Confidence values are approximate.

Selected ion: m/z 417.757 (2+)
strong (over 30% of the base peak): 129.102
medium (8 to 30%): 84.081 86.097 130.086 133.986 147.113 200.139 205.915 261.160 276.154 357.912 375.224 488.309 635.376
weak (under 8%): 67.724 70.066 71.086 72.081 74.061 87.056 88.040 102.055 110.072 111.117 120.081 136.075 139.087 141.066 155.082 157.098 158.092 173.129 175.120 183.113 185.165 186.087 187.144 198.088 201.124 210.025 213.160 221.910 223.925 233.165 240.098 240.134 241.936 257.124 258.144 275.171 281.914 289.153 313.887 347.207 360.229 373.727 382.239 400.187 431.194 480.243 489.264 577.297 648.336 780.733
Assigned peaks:
| m/z | ion |
|---|---|
| 129.102 | y1-H2O |
| 84.081 | imm K-NH3 |
| 635.376 | y5 |
| 147.113 | y1 |
| 375.224 | y3 |
| 86.097 | imm L/I |
| 276.154 | y2 |
| 200.139 | b2 |
| 488.309 | y4 |
| 130.086 | y1-NH3 |
| 258.144 | y2-H2O |
| 72.081 | imm V |
| 382.239 | y6++ |
| 120.081 | imm F |
| 183.113 | b2-NH3 |
| 347.207 | b3 |
| 360.229 | internal FIV |
| 102.055 | imm E |
| 373.727 | y6-NH3++ |
Call: AKFIVEK (very strong, 99%)
PTMs: none | Explained intensity: 59% | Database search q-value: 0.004

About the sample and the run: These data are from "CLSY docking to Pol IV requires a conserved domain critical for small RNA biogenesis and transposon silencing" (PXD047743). The sample comes from Arabidopsis thaliana. Digestion of the proteins employed trypsin. Spectra from Q Exactive.